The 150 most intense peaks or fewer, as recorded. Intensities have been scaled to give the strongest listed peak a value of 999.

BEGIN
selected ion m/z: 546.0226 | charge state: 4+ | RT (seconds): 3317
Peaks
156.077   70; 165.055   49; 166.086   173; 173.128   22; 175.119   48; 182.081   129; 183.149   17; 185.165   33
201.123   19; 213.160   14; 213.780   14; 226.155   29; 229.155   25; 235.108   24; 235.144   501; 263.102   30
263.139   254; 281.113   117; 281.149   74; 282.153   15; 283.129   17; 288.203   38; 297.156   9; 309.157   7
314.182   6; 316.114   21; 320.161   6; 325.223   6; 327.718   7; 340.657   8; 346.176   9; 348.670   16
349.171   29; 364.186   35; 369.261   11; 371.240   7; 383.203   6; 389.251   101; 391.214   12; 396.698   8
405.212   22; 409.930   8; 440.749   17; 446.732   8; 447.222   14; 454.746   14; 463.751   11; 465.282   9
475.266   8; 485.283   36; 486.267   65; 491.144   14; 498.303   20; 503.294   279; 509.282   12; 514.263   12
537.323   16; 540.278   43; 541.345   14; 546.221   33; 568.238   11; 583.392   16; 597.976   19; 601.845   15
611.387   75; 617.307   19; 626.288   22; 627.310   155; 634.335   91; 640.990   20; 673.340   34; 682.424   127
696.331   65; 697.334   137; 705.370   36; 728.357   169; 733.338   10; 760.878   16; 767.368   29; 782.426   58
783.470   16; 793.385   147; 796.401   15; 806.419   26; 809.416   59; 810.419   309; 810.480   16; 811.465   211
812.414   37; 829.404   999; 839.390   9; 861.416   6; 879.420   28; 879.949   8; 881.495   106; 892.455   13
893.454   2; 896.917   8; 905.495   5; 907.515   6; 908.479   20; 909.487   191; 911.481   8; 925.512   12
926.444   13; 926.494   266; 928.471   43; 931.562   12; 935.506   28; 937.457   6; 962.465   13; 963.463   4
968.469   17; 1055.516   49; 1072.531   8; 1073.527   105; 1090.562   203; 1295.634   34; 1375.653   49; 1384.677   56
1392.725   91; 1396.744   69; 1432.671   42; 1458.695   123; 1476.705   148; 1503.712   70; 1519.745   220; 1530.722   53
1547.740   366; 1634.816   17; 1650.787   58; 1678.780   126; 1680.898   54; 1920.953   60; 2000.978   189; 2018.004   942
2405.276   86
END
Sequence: YPERNEWRMITAMNTIR (prob. 99%)
Formula: C94H149N29O27S2; Theoretical neutral mass: 2180.0619 Da; Precursor mass error: -0.3 ppm; Cleavages seen: 11 of 16; Measured neutral mass: 2180.061 Da
Matched peaks:
175.119  y1
288.203  y2
389.251  y3
503.294  y4
634.335  y5
705.370  y6
806.419  y7
1392.725  y11
597.976  y14³⁺
1920.953  y15
640.990  y15³⁺
2018.004  y16
673.340  y16³⁺
1375.653  b10
1476.705  b11
1547.740  b12
1678.780  b13
896.917  b14²⁺
371.240  y3-H2O
485.283  y4-H2O
486.267  y4-NH3
617.307  y5-NH3
309.157  y5-NH3²⁺
2000.978  y16-NH3
1458.695  b11-H2O
1530.722  b12-NH3
1519.745  a12
1650.787  a13
346.176  internal MIT
383.203  internal PER
626.288  internal PERNE
Likely also present: YVTTSTRTY, charge 2, m/z 546.27; its peaks: y1 182.081, b2 263.139, y2 283.129, b3 364.186, y4 540.278, y5 627.310, y6 728.357, b7 809.416, y7 829.404, y8 928.471

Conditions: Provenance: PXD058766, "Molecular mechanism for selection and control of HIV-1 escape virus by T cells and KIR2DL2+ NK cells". Species in the dataset: Homo sapiens and Human immunodeficiency virus 1. Recorded for this sample: strain: CD4.221-C*12:02; material: B lymphoblastoid cells; treatment: HIV-1 NL4-3 PolV472A infection; genotype: virus Pol V472A mutant; time: 3 days post infection; extract: HLA class I peptides (W6/32 immunoprecipitation); fraction: even fraction pool. Data were acquired on peptides that had not been treated with a protease. These spectra were measured on Q Exactive HF.